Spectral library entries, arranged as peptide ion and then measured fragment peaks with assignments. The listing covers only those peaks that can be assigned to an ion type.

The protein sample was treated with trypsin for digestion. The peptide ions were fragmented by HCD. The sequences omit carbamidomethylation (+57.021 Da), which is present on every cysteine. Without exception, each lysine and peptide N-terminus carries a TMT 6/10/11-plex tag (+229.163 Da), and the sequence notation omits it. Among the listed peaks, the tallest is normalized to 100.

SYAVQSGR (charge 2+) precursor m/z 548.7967
#1 [112.086,16] <immonium R-17>
#2 [136.075,10] <immonium Y>
#3 [158.091,39] <y1-17>
#4 [171.111,6] <internal AV>
#5 [175.118,63] <y1>
#6 [215.113,14] <y2-17>
#7 [216.096,8] <internal QS>
#8 [228.133,6] <internal VQ>
#9 [230.169,81] <intact tag>
#10 [232.139,8] <y2>
#11 [235.106,7] <internal YA>
#12 [289.205,10] <a1>
#13 [302.143,12] <y3-17>
#14 [317.200,21] <b1>
#15 [319.170,6] <y3>
#16 [430.201,10] <y4-17>
#17 [447.227,9] <y4>
#18 [452.269,13] <a2>
#19 [480.262,36] <b2>
#20 [523.304,21] <a3>
#21 [539.791,12] <prec-18^2>
#22 [546.294,11] <y5>
#23 [551.298,100] <b3>
#24 [617.332,17] <y6>
#25 [622.371,15] <a4>
#26 [650.365,71] <b4>
#27 [750.427,7] <a5>
#28 [778.423,23] <b5>
#29 [780.392,19] <y7>
How sure: near certain, 99%

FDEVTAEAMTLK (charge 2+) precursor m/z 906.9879
#1 [120.080,6] <immonium F>
#2 [230.168,100] <intact tag>
#3 [349.241,13] <a1>
#4 [376.273,46] <y1>
#5 [377.236,16] <b1>
#6 [489.356,22] <y2>
#7 [492.262,64] <b2>
#8 [590.403,26] <y3>
#9 [593.309,24] <a3>
#10 [621.303,71] <b3>
#11 [692.377,16] <a4>
#12 [720.371,38] <b4>
#13 [721.442,18] <y4>
#14 [792.479,23] <y5>
#15 [793.423,6] <a5>
#16 [803.408,11] <b5-18>
#17 [821.418,30] <b5>
#18 [874.444,7] <b6-18>
#19 [892.454,23] <b6>
#20 [897.982,7] <prec-18^2>
#21 [921.521,13] <y6>
#22 [992.557,14] <y7>
#23 [993.497,8] <a7>
#24 [1021.496,42] <b7>
#25 [1064.540,3] <a8>
#26 [1092.532,33] <b8>
#27 [1093.609,17] <y8>
#28 [1192.673,6] <y9>
#29 [1223.572,12] <b9>
#30 [1306.608,7] <b10-18>
#31 [1321.713,6] <y10>
#32 [1324.619,7] <b10>
#33 [1436.740,5] <y11>
How sure: near certain, 99%

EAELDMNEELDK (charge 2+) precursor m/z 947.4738
#1 [230.169,100] <intact tag>
#2 [331.216,11] <a1>
#3 [359.211,29] <b1>
#4 [376.273,77] <y1>
#5 [402.252,8] <a2>
#6 [430.247,15] <b2>
#7 [491.300,11] <y2>
#8 [531.294,9] <a3>
#9 [559.289,30] <b3>
#10 [604.382,10] <y3>
#11 [672.372,8] <b4>
#12 [733.424,6] <y4>
#13 [787.398,32] <b5>
#14 [918.435,4] <b6>
#15 [1032.477,6] <b7>
#16 [1033.483,7] <b7+i>
#17 [1107.544,4] <y7>
How sure: near certain, 99%

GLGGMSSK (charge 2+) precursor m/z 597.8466
#1 [230.169,100] <intact tag>
#2 [259.195,4] <a1>
#3 [287.190,15] <b1>
#4 [372.279,12] <a2>
#5 [376.273,18] <y1>
#6 [400.273,10] <b2>
#7 [445.295,3] <y2-18>
#8 [457.294,6] <b3>
#9 [463.305,10] <y2>
#10 [486.319,2] <a4>
#11 [514.315,9] <b4>
#12 [550.336,10] <y3>
#13 [588.838,3] <prec-18^2>
#14 [617.360,8] <a5>
#15 [645.354,10] <b5>
#16 [681.376,5] <y4>
#17 [732.386,8] <b6>
#18 [738.396,8] <y5>
#19 [791.424,3] <a7>
#20 [795.417,19] <y6>
#21 [819.414,4] <b7>
#22 [908.500,6] <y7>
How sure: near certain, 99%

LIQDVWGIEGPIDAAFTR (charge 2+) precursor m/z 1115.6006
#1 [120.080,37] <immonium F>
#2 [175.118,18] <y1>
#3 [230.169,100] <intact tag>
#4 [258.107,28] <internal DAA>
#5 [315.257,23] <a1>
#6 [343.252,42] <b1>
#7 [405.173,23] <internal DAAF>
#8 [456.335,19] <b2>
#9 [565.305,69] <y5>
#10 [584.392,13] <b3>
#11 [699.418,74] <b4>
#12 [798.485,19] <b5>
#13 [947.486,28] <y9>
#14 [984.564,9] <b6>
#15 [1041.586,15] <b7>
#16 [1154.667,8] <b8>
#17 [1246.630,15] <y12>
#18 [1432.709,15] <y13>
#19 [1531.777,14] <y14>
#20 [1532.778,15] <y14+i>
How sure: near certain, 99%